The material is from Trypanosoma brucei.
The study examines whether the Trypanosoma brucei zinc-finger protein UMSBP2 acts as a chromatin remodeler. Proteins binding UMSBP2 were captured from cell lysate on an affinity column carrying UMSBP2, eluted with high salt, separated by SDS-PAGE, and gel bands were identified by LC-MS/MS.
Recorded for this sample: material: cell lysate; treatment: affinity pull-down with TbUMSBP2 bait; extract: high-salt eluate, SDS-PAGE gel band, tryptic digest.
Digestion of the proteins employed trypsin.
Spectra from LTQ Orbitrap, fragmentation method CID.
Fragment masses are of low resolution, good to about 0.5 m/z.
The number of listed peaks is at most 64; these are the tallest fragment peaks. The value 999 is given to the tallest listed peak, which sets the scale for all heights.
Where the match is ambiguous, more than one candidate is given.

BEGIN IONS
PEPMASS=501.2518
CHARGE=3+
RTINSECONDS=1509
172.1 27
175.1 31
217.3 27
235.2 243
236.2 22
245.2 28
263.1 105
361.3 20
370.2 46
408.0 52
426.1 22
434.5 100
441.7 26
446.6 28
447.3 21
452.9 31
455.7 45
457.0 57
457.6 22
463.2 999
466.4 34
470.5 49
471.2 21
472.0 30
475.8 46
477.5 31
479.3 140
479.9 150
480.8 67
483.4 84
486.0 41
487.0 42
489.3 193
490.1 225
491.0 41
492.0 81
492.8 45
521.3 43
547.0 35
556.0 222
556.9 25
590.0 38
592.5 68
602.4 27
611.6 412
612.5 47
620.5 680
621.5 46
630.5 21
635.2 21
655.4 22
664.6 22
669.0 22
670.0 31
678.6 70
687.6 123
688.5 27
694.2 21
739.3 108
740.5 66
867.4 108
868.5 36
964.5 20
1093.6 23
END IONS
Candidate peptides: {"DFEDKKFAC[Carbamidomethyl]LTK": "99%"}
Modifications: carbamidomethylation on C9
Calculated monoisotopic mass: 1500.7283 Da
Error: +3.5 ppm
Cleavages seen: 8 of 11
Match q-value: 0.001
Source protein: Heat shock protein 83 (HSP83, P12861)
Location: 510-521
Species: Trypanosoma brucei
Measured neutral mass: 1500.734 Da
Identified fragments:
* 235.2 = a2
* 263.1 = b2
* 361.3 = y3
* 370.2 = y6++
* 434.5 = y7++
* 455.7 = b7++
* 463.2 = y11+++
* 479.3 = a4
* 489.3 = y8-H2O++ or b4-H2O
* 521.3 = y4
* 556.0 = y9++
* 620.5 = y10++
* 635.2 = b5
* 739.3 = y6
* 740.5 = y6 iso1
* 867.4 = y7
* 868.5 = y7 iso1